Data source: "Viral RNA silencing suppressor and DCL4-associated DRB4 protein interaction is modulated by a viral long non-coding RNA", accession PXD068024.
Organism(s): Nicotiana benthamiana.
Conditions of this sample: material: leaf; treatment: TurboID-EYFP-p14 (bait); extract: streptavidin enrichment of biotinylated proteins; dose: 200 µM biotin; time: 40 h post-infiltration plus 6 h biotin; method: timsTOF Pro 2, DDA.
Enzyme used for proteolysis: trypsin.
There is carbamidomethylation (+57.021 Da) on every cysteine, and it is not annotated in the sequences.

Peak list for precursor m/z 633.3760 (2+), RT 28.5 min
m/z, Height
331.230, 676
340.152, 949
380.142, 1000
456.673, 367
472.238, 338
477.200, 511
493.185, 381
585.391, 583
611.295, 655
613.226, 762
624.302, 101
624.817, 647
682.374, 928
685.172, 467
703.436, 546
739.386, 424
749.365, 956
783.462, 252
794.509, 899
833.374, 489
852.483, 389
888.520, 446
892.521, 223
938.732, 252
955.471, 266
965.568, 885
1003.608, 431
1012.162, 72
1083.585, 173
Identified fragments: y8 (794.509) | b4 (472.238) | b6 (682.374) | b7 (739.386) | b8 (852.483) | b9 (965.568) | y9-NH3 (892.521)
Peptide candidates: {"KIDDPIGLLPGK": 0.90}
Mods: none | Mass error: -1.3 ppm | Order not fixed by the main ion series: K1-D4, P5-I6, P10-K12